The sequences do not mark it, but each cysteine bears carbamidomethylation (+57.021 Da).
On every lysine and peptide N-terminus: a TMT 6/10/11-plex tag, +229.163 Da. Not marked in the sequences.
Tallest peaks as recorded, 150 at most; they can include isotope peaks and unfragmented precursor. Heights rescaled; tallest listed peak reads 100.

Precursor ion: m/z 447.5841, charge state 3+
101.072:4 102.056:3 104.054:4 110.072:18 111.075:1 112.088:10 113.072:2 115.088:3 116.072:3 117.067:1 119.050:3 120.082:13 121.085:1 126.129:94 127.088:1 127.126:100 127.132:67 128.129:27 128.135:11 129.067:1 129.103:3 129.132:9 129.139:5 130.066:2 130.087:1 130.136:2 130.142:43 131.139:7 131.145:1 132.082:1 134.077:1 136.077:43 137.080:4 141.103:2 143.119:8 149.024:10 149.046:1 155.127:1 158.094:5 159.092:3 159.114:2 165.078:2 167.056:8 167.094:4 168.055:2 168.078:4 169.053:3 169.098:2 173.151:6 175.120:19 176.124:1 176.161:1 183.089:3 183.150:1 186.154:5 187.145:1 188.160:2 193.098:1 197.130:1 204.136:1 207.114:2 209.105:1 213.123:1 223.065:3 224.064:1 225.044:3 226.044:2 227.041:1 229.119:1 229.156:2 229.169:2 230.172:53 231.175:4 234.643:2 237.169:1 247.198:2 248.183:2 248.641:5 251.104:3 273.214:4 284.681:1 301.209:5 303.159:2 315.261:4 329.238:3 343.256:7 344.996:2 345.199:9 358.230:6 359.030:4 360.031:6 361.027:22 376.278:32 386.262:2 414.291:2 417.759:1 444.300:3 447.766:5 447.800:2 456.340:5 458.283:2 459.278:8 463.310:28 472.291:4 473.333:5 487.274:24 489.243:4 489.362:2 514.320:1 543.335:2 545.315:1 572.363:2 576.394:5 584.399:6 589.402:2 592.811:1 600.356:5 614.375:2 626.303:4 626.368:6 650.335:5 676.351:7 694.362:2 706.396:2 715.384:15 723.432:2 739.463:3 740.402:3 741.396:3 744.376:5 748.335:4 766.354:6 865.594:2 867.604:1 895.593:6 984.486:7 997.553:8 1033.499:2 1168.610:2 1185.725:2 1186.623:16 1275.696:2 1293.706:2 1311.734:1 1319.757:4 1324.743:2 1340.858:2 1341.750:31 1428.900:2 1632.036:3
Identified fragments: 376.278 = y1, 463.310 = y2, 626.368 = y3, 741.396 = y4, 301.209 = b1, 358.230 = b2, 487.274 = b3, 600.356 = b4, 715.384 = b5, 273.214 = a1, 459.278 = a3, 572.363 = a4, 102.056 = Imm-E, 136.077 = Imm-Y, 230.172 = tag ion, 126.129 = reporter ion, 127.126 = reporter ion, 127.132 = reporter ion, 128.129 = reporter ion, 128.135 = reporter ion, 129.132 = reporter ion, 129.139 = reporter ion, 130.136 = reporter ion, 130.142 = reporter ion, 131.139 = reporter ion, 131.145 = reporter ion, 137.080 = Imm-Y M+1, 231.175 = tag ion M+1
Peptide call: AGEIDYSK
Probability correct: 0.90
Mods: only the fixed ones
Monoisotopic mass: 1339.7389 Da
Matched intensity: 57%
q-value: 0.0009
Species: Cupriavidus necator
Residues whose order the peaks leave open: none

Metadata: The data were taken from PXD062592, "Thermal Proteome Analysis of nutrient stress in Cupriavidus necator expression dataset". Taxon: Cupriavidus necator H16. The sample: strain: H16; material: cells. Protease for the digest: trypsin. Acquisition instrument: Q Exactive. The software merged each recognised isotope cluster into one peak at charge 1.